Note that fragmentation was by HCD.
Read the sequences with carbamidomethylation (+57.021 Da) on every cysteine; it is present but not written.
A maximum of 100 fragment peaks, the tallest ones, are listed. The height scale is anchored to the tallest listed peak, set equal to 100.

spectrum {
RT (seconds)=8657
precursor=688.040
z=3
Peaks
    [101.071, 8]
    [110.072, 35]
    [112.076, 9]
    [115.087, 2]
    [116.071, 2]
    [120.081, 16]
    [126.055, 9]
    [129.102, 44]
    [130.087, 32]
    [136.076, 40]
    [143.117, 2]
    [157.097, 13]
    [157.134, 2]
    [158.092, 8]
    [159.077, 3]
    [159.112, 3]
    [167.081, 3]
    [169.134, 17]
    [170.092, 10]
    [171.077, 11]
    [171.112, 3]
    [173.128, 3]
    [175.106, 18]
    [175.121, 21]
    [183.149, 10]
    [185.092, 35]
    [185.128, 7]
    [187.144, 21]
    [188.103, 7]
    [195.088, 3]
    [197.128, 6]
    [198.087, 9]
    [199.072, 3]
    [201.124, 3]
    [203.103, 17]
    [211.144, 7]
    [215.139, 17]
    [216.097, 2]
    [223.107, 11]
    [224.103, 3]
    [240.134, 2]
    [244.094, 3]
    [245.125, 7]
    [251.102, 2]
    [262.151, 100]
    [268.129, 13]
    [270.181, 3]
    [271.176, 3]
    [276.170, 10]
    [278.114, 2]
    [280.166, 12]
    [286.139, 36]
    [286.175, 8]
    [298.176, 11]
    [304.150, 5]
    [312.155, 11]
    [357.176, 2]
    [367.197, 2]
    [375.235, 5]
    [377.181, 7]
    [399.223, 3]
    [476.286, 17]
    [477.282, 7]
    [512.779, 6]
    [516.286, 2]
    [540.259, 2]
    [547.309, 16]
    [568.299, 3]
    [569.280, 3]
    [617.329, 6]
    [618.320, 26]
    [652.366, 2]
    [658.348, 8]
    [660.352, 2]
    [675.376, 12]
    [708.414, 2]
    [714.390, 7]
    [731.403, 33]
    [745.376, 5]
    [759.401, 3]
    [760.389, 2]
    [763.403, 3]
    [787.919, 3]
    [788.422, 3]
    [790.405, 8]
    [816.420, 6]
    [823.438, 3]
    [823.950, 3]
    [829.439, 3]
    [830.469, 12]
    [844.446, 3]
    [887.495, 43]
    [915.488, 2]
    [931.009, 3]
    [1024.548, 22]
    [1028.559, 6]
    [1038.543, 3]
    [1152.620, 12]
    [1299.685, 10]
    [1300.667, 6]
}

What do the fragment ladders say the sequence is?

The neutral mass calculated from the precursor m/z 688.040 and charge 3+ is 2061.098 Da.

Beginning at water plus a proton (19.018), read the y ions from the C-terminus:
y1 175.121: +156.103 = R
y2 262.151: +87.030 = S
y3 377.181: +115.030 = D
y ion 618.320: +241.139 = a gap consistent with L/I + Q
y ion 731.403: +113.083 = L/I
y ion 830.469: +99.066 = V
y ion 887.495: +57.026 = G
y ion 1024.548: +137.053 = H
y ion 1152.620: +128.072 = Q
y ion 1299.685: +147.065 = F
From: last y ion; to: whole peptide (MH+); difference: 762.42 = an unread stretch

Series: b; read from: N-terminus; start: a proton (1.007):
b2 203.103: +202.096 = a gap consistent with A + M, or T + T
b3 304.150: +101.047 = T
b ion 1038.543: +734.393 = an unread stretch

Across the two ladders, b 304.150 to the complement of y 1299.685: 459.28 = an unread stretch

Sequence with mass gaps: [202.096 Da]T[459.28 Da]FQHGVL[241.139 Da]DSR. I and L are not distinguished.

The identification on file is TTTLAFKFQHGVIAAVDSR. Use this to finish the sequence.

The gap of 202.096 is TT, calculated 202.095.
The gap of 459.28 is LAFK, calculated 459.285.
The gap of 241.139 is AAV, calculated 241.143.
Peptide mass: 2061.101 Da (calculated).

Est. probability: 99%
Peak labels: imm(Q) 101.071, imm(H) 110.072, imm(F) 120.081, int(GV-CO) 129.102, int(AV-CO) 143.117, int(GV) 157.097, int(LA-CO) 157.134, y1-NH3 158.092, int(AV) 171.112, a2 175.106, y1 175.121, b2-H2O 185.092, int(LA) 185.128, int(TL-CO) 187.144, int(HG) 195.088, int(TL-H2O) 197.128, b2 203.103, int(TL) 215.139, y2-NH3 245.125, y2 262.151, int(GVI) 270.181, int(FK) 276.170, b3-H2O 286.139, int(TLA) 286.175, b3 304.150, int(AAVD) 357.176, y3 377.181, b4-H2O 399.223, y10++ 512.779, y11-NH3++ 568.299, b6-H2O 617.329, y6 618.320, y13++ 714.390, y7 731.403, y14++ 787.919, y14++ 13C 788.422, y15++ 823.438, y8 830.469, y9 887.495, y10 1024.548, b9 1038.543, y11 1152.620, y12 1299.685